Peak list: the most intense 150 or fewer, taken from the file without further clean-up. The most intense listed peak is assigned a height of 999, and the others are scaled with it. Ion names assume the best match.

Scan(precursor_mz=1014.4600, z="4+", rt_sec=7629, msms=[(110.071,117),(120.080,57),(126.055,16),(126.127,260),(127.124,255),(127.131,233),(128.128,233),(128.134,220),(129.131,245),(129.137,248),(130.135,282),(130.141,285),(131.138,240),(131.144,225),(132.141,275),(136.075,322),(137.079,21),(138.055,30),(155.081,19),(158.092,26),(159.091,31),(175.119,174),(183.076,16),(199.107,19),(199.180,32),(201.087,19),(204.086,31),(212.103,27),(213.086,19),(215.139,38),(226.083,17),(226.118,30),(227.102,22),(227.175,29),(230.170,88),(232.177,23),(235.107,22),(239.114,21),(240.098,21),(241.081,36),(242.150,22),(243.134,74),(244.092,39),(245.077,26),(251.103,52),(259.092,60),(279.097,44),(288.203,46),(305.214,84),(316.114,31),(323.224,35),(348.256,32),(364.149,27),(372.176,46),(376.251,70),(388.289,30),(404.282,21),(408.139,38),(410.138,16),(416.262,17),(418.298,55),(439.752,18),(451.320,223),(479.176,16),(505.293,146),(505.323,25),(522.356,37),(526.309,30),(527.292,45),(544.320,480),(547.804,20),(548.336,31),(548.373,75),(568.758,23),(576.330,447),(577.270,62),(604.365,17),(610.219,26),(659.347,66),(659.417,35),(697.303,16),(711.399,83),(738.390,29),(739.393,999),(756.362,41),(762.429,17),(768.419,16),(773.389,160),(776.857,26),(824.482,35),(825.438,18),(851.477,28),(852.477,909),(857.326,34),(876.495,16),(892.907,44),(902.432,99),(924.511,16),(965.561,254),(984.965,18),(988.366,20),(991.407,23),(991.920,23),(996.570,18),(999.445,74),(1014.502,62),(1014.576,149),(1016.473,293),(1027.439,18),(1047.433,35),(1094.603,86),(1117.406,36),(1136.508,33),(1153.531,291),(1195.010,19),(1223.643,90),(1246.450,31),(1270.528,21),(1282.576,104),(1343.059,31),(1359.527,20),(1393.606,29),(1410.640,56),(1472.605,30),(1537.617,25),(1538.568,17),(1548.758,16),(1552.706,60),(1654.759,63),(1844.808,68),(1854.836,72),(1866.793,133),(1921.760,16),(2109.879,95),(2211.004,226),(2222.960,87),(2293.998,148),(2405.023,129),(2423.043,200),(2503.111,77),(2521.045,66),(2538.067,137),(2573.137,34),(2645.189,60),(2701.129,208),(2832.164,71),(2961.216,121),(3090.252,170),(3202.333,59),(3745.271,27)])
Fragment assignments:
110.071 imm. H
126.127 reporter
127.124 reporter
127.131 reporter
128.128 reporter
128.134 reporter
129.131 reporter
129.137 reporter
130.135 reporter
130.141 reporter
131.138 reporter
131.144 reporter
132.141 reporter
136.075 imm. Y
137.079 imm. Y 13C
158.092 y1-NH3
175.119 y1
183.076 internal-EA-H2O
199.180 internal-LI-CO
201.087 internal-EA
215.139 internal-IE-CO
226.083 internal-NE-H2O
227.175 internal-LI
235.107 internal-AY
241.081 internal-EE-H2O
242.150 internal-IQ
243.134 internal-IE
244.092 internal-NE
245.077 internal-DE
251.103 internal-YD-CO
259.092 internal-EE
279.097 internal-YD
288.203 y2
305.214 tag ion
316.114 internal-DEA
348.256 a1
364.149 internal-EAY
372.176 internal-IEE
376.251 b1
408.139 internal-YDE
410.138 internal-MYD
416.262 y3
479.176 internal-YDEA
505.293 b2
526.309 y4-H2O
527.292 y4-NH3
544.320 y4
548.336 a3
568.758 y9-NH3^2
576.330 b3
577.270 y9^2
659.347 y5
697.303 y11-NH3^2
711.399 a4
739.393 b4
756.362 y6-NH3
773.389 y6
776.857 y13^2
824.482 a5
852.477 b5
902.432 y7
965.561 b6
991.407 y16^2
999.445 y8-NH3
1016.473 y8
1094.603 b7
1136.508 y9-NH3
1153.531 y9
1223.643 b8
1282.576 y10
1393.606 y11-NH3
1410.640 y11
1472.605 y24-NH3^2
1552.706 y13
1844.808 y15
2109.879 y17
2211.004 b16
2222.960 y18
2293.998 y19
2405.023 y20-H2O
2423.043 y20
2503.111 b18
2521.045 y21-NH3
2538.067 y21
2645.189 b20
2701.129 y22
2832.164 y23
2961.216 y24
3090.252 y25
Peptide candidates:
- [TMTpro]-AEAYLIEEMYDEAIQDYEAAQEHNENDQQIR plus a sodium ion in place of a proton (+21.982 Da), site not determined [highly likely, 90%]
From protein: DnaJ homolog subfamily C member 3 (Dnajc3, Q91YW3); Protein's organism: Mus musculus; Measured neutral mass: 4053.811 Da

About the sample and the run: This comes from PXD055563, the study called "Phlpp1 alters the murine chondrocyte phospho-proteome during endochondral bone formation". This one is from Mus musculus. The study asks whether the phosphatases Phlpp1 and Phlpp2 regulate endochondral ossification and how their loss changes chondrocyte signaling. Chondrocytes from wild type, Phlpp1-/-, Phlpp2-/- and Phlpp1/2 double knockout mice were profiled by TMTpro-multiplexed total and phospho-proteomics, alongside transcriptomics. The sample: material: chondrocytes; extract: total protein (unenriched); fraction: 08. Cleavage enzyme: trypsin. Recorded on Orbitrap Fusion Lumos.